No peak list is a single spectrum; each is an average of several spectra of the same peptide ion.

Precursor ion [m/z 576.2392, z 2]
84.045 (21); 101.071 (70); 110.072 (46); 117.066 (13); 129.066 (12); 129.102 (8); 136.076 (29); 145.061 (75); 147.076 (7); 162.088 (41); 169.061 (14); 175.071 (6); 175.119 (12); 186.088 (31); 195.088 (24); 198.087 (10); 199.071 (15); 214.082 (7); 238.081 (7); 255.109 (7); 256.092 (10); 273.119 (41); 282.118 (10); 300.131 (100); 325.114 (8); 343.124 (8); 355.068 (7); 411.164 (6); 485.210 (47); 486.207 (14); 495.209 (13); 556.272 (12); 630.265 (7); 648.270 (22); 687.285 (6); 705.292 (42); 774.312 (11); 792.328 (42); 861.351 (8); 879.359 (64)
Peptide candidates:
1) SGQSSGYGQHGS: very high
Mods: none
Calculated mass: 1150.4639 Da
Matched intensity: 84%
Bond coverage: 8 of 11
Source protein: Hornerin (HRNR, Q86YZ3)
Protein's organism: Homo sapiens
Order taken from the database: S1-G2, G8-Q9, G11-S12
Fragment annotation: 300.131: y3, 485.210: y5, 648.270: y6, 705.292: y7, 792.328: y8, 879.359: y9, 145.061: b2, 273.119: b3, 495.209: b10^2+, 282.118: y3-18, 411.164: y4-17, 630.265: y6-18, 687.285: y7-18, 774.312: y8-18, 861.351: y9-18, 255.109: b3-18, 256.092: b3-17, 343.124: b4-17, 117.066: a2, 147.076: int. SS-28, 175.071: int. SS, 186.088: int. GQ, 195.088: int. HG, 486.207: int. YGQH, 84.045: imm(Q-17), 101.071: imm(Q), 110.072: imm(H), 136.076: imm(Y)

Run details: Source species: Homo sapiens. MS/MS fragmentation: HCD.